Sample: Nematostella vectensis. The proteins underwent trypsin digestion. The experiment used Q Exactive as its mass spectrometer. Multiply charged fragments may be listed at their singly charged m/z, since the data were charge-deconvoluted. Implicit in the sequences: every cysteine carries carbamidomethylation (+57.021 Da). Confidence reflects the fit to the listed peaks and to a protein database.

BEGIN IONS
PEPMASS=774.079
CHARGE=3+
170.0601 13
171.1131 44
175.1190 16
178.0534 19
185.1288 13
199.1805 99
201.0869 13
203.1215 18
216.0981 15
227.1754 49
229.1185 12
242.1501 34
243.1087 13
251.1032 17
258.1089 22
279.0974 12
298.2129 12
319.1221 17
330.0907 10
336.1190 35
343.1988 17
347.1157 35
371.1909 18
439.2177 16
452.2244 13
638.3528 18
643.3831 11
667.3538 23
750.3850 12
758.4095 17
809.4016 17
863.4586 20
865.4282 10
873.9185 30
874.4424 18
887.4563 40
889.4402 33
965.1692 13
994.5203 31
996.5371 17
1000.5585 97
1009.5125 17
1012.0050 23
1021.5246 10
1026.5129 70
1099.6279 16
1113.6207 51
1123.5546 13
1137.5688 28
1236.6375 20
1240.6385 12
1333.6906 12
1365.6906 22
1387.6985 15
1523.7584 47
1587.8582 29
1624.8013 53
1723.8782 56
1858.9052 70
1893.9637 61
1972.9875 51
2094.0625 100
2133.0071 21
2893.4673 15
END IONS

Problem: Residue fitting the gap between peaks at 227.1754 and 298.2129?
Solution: A residue mass of 71.0371, that of alanine (A), matches the observed gap of 71.0375.

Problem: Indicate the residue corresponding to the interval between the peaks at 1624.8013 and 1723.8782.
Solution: Delta = 99.0769; match: valine (V) (residue mass 99.0684).

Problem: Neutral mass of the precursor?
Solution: 2319.215 Da, the result of (m/z minus 1.00728) times 3.

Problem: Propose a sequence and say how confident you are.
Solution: LIAEGIVTSAEVQEEIAKYEK
P(correct): 99%

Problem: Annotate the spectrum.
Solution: 2094.0625 -> y19 | 199.1805 -> a2 | 1893.9637 -> y17 | 1723.8782 -> y15 | 1624.8013 -> y14 | 227.1754 -> b2 | 1523.7584 -> y13 | 1137.5688 -> y9 | 1012.0050 -> y18²⁺ | 1365.6906 -> y11 | 258.1089 -> AEG internal | 1236.6375 -> y10 | 863.4586 -> y7-NH3 | 371.1909 -> IAEG internal | 638.3528 -> y5 | 1009.5125 -> y8 | 439.2177 -> y3 | 298.2129 -> b3

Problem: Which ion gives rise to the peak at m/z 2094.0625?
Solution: The annotation at m/z 2094.0625 is y19, which stands for the last 19 residues (AEGIVTSAEVQEEIAKYEK), charge 1+.

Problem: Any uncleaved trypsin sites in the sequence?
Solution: The number of missed sites is 1: after K18.

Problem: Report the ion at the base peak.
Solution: It is y19 at m/z 2094.0625: the last 19 residues (AEGIVTSAEVQEEIAKYEK), charge 1+.

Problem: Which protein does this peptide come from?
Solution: 2-oxoglutarate dehydrogenase complex component E1 (NEMVEDRAFT_v1g189628, A7SGK7), residues 478 to 498.